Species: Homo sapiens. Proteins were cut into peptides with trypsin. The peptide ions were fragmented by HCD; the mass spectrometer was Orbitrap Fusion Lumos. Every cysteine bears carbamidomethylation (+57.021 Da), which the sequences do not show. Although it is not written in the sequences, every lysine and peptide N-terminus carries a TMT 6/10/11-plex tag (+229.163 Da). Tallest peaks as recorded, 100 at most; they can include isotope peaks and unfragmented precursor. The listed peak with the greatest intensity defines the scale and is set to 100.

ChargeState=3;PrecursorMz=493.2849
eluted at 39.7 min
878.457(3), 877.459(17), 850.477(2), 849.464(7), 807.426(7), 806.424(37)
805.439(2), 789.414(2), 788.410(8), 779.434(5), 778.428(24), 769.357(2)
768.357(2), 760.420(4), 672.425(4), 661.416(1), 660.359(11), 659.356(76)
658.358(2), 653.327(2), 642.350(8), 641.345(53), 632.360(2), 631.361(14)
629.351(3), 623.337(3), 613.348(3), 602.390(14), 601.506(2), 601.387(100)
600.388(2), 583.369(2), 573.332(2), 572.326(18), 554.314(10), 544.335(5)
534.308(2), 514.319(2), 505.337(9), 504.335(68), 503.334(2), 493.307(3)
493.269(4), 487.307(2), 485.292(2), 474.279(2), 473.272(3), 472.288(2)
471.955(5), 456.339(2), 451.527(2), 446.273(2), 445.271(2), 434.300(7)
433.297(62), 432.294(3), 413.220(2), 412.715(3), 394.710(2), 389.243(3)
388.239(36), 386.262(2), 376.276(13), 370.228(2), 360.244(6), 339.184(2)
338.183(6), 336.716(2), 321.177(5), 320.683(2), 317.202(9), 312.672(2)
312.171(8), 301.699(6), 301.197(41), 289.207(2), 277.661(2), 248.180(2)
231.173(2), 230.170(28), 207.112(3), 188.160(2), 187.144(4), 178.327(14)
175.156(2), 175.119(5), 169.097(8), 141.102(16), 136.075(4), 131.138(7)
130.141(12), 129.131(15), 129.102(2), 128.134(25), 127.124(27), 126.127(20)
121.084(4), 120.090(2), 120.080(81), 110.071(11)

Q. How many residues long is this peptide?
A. Its length is 11 residues.

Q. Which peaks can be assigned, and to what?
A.
376.28,y1+
433.30,y2+
504.34,y3+
601.39,y4+
301.20,y4++
672.43,y5+
336.72,y5++
317.20,b1+
388.24,b2+
485.29,b3+
572.33,b4+
659.36,b5+
806.42,b6+
877.46,b7+
487.31,y3-NH3+
370.23,b2-H2O+
554.31,b4-H2O+
641.35,b5-H2O+
788.41,b6-H2O+
289.21,a1+
360.24,a2+
631.36,a5+
778.43,a6+
849.46,a7+
141.10,internal-AP-CO
169.10,internal-AP
120.08,Imm-F
230.17,tag ion
126.13,reporter ion
127.12,reporter ion
128.13,reporter ion
129.13,reporter ion
130.14,reporter ion
131.14,reporter ion
121.08,Imm-F iso1
231.17,tag ion iso1
301.70,y4++ iso1
389.24,b2+ iso1
434.30,y2+ iso1
505.34,y3+ iso1
573.33,b4+ iso1
602.39,y4+ iso1
632.36,a5+ iso1
642.35,b5-H2O+ iso1
660.36,b5+ iso1
779.43,a6+ iso1
789.41,b6-H2O+ iso1
807.43,b6+ iso1
878.46,b7+ iso1

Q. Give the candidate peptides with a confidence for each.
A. SAPSSFAPAGK
How sure: 0.99
Could also be: none close